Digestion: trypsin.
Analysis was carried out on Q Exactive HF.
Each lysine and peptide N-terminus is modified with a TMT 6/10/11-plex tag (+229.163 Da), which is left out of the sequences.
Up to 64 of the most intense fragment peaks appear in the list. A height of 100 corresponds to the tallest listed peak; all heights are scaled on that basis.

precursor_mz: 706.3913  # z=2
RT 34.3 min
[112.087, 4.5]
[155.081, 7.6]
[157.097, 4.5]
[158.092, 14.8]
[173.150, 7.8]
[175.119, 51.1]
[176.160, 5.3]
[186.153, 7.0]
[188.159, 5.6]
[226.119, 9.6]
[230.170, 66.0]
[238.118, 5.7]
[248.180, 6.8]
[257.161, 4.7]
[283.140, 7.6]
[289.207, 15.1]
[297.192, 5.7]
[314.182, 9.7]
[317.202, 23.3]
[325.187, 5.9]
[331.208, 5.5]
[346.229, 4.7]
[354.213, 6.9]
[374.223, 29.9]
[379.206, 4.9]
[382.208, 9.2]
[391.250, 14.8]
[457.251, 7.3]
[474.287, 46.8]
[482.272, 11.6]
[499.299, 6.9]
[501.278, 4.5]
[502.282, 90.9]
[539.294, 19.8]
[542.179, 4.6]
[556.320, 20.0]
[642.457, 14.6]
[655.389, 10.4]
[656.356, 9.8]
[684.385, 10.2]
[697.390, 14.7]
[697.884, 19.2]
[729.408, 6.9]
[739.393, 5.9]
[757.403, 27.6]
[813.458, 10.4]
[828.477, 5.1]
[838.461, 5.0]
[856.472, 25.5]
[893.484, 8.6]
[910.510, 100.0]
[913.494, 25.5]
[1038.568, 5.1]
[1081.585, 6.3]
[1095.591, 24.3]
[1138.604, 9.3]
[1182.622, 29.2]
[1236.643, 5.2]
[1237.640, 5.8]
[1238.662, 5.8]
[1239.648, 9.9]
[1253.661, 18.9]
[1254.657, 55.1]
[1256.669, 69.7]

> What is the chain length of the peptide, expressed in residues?
13 residues long.

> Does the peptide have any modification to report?
No.

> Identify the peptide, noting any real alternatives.
SGQPGTVGPAGVR - 0.99

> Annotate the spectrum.
910.510 y10; 502.282 b3; 230.170 cleaved tag; 175.119 y1; 474.287 a3; 374.223 b2; 757.403 b6; 856.472 b7; 913.494 b8; 1095.591 y12; 317.202 b1; 556.320 y6; 539.294 y6-17; 697.884 prec-17(2+); 289.207 a1; 158.092 y1-17; 697.390 prec-18(2+); 482.272 y5-17; 813.458 y9; 655.389 y7; 656.356 b5; 314.182 y3-17; 226.119 internal QP; 1138.604 b11; 893.484 y10-17; 155.081 internal PG; 283.140 internal GQP; 499.299 y5; 729.408 a6; 1081.585 b10; 325.187 internal VGPA; 739.393 b6-18; 331.208 y3; 1038.568 y11; 828.477 a7; 838.461 b7-18; 257.161 y2-17; 346.229 a2; 157.097 internal VG; 112.087 immonium R-17

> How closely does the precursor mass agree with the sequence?
We calculate m/z 706.3964, so the error is -7.2 ppm.

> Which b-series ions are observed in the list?
b1, b2, b3, b5, b6, b7, b8, b10 and b11.

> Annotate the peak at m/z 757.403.
m/z 757.403 is b6: the first 6 residues (SGQPGT), charge 1+.

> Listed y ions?
y1, y3, y5, y6, y7, y9, y10, y11 and y12.